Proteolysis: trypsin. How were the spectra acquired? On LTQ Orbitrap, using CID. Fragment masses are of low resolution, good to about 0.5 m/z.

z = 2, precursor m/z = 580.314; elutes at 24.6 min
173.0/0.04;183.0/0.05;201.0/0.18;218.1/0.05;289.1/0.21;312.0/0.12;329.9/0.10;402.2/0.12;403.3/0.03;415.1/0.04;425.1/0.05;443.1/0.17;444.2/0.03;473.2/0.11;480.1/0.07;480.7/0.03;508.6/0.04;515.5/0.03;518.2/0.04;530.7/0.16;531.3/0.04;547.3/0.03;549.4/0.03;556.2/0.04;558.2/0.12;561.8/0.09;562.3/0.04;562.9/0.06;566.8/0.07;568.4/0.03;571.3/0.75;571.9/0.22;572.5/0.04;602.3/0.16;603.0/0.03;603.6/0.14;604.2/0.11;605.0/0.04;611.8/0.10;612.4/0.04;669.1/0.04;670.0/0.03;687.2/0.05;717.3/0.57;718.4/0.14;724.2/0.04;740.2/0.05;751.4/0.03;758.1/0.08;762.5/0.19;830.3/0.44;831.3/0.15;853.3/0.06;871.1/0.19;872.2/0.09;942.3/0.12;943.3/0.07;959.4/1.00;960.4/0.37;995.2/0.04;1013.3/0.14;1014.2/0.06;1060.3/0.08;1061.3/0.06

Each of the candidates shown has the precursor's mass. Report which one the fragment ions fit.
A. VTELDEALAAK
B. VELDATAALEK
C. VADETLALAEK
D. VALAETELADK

Best fit: A
Matching the b and y ions to the spectrum gives 20 for A, 4 for B, 5 for C and 4 for D.

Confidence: 0.99
Interpreted peaks: 218.1 y2 +AK | 289.1 y3 +A | 402.2 y4 +L | 473.2 y5 +A | 602.3 y6 +E | 717.3 y7 +D | 830.3 y8 +L | 959.4 y9 +E | 480.1 y9++ | 530.7 y10++ +T | 201.0 b2 +VT | 329.9 b3 +E | 443.1 b4 +L | 558.2 b5 +D | 687.2 b6 +E | 758.1 b7 +A | 942.3 b9 +LA | 183.0 b2-H2O | 312.0 b3-H2O | 425.1 b4-H2O | 740.2 b7-H2O | 853.3 b8-H2O | 173.0 a2 | 415.1 a4 | 571.3 precursor-H2O++ | 403.3 y4 isotope | 444.2 b4 isotope | 718.4 y7 isotope | 831.3 y8 isotope | 943.3 b9 isotope | 960.4 y9 isotope